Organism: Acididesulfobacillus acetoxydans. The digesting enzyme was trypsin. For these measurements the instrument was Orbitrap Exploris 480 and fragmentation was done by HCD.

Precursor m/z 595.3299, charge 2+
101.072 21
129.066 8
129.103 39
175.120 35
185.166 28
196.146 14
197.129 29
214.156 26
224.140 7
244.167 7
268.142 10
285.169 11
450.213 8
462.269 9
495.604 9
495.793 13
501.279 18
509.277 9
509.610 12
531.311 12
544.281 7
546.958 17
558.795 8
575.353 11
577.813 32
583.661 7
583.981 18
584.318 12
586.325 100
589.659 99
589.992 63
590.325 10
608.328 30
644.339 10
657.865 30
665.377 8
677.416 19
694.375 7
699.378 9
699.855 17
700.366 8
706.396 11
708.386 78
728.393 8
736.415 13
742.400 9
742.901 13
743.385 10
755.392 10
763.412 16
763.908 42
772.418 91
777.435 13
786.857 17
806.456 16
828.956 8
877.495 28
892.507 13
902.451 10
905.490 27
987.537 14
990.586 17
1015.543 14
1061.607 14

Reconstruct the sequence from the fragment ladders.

Since the precursor at m/z 595.3299 has charge 2+, its neutral mass is 1188.645 Da.

y series read C-terminus first; origin at water plus a proton (19.018):
y1 175.120: +156.102 = R
y ion 462.269: +287.149 = tentatively M + R, order unknown
y ion 575.353: +113.084 = L/I
y ion 706.396: +131.043 = M
y ion 777.435: +71.039 = A
y ion 905.490: +128.055 = Q
From the end of the y ladder to the whole peptide (MH+): 284.16 = tentatively Q + R, order unknown

In the b series, reading runs from the N-terminus and begins at a proton (1.007):
b2 285.169: +284.162 = tentatively Q + R, order unknown
b ion 728.393: +443.224 = a gap, not read here
b ion 902.451: +174.058 = tentatively A + C, or S + S, order unknown
b ion 1015.543: +113.092 = L/I
The gap from the last b ion to the whole peptide (MH+, less water) is 156.10, which corresponds to R

From these steps alone: {284.162}QAML{174.058}LR. Leu and Ile weigh the same, so both are written L.

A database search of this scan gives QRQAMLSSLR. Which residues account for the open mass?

Gap 284.162 -> QR (284.160)
Gap 174.058 -> SS (174.064)
Peptide mass: 1188.640 Da (calculated).

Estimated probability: 0.99
Matched peaks: y1 175.120 | y4 462.269 | y5 575.353 | y6 706.396 | y7 777.435 | y8 905.490 | b2 285.169 | b6 728.393 | b8 902.451 | b9 1015.543 | b2-NH3 268.142 | a1 101.072 | prec-H2O++ 586.325
Probably mixed in: KAIAEGKLFGR, charge 2, m/z 595.36; its peaks: y6 677.416 | y7 806.456 | y8 877.495 | y9 990.586